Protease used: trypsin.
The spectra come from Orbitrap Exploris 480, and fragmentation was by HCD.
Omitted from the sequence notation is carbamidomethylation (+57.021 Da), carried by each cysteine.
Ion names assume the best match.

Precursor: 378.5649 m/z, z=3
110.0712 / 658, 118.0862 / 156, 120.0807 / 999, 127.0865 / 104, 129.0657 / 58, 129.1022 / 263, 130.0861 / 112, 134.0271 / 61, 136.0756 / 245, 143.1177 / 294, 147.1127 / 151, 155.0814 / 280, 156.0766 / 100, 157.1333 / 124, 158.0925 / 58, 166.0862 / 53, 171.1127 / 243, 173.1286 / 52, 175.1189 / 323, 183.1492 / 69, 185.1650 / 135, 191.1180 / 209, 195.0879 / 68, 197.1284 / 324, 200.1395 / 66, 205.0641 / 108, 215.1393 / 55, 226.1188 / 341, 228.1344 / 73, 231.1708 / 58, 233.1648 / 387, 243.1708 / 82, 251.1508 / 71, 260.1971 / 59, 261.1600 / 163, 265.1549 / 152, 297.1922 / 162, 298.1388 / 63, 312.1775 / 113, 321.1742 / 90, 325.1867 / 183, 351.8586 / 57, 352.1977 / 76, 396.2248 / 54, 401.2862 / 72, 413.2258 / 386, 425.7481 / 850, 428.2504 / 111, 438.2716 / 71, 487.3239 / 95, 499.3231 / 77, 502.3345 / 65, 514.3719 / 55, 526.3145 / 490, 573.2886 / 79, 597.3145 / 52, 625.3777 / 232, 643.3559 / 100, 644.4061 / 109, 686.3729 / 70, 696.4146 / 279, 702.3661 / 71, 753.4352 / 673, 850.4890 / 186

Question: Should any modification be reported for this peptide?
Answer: No, none.

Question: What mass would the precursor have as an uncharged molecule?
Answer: Mass (neutral) 1132.673 Da, computed as (m/z − 1.00728) × 3.

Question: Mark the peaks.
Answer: 175.12: y1 | 312.18: y2 | 413.23: y3 | 526.31: y4 | 625.38: y5 | 696.41: y6 | 753.44: y7 | 850.49: y8 | 425.75: y8++ | 171.11: b2 | 438.27: b5 | 158.09: y1-NH3 | 143.12: a2 | 127.09: int PG-CO | 129.07: int GA | 155.08: int PG | 197.13: int LT-H2O | 215.14: int LT | 226.12: int PGA | 228.13: int GAV | 325.19: int GLPG | 352.20: int LTH | 110.07: imm(H)

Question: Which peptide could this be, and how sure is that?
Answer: IGLPGAVLTHR
Confidence: secure, 99%

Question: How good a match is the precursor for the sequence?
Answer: The theoretical m/z is 378.5645, which gives an error of +1.1 ppm.

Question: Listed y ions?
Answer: y1, y2, y3, y4, y5, y6, y7 and y8.